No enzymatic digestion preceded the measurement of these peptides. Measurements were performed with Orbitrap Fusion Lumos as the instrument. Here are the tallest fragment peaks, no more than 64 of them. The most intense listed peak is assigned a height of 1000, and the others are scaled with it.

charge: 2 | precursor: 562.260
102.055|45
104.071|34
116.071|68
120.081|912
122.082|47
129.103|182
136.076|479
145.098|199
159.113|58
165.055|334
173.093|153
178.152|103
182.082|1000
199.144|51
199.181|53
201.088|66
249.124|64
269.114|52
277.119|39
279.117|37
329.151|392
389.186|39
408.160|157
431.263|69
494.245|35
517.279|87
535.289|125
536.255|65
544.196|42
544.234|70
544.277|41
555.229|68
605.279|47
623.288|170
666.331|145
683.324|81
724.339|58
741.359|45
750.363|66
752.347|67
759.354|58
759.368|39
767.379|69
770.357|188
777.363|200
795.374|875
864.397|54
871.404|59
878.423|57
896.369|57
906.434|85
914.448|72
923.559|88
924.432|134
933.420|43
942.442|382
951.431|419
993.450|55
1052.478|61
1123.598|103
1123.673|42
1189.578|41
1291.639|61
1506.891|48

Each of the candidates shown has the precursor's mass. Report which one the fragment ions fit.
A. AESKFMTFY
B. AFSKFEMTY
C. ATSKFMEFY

Answer: C
b and y ions with a match: 6 for A, 3 for B and 10 for C.

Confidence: 0.99
Matched peaks:
102.06	immonium E
120.08	immonium F
136.08	immonium Y
145.10	a(2)
173.09	b(2)
182.08	y(1)
249.12	EF-CO internal
277.12	EF internal
279.12	FM internal
329.15	y(2)
389.19	b(7)-H2O^2
408.16	FME internal
494.25	SKFM internal
517.28	b(5)-H2O
535.29	b(5)
536.26	KFME internal
555.23	FMEF internal
666.33	b(6)
767.38	a(7)
777.36	b(7)-H2O
795.37	b(7)
864.40	y(6)
914.45	a(8)
924.43	b(8)-H2O
933.42	y(7)-H2O
942.44	b(8)
951.43	y(7)
1052.48	y(8)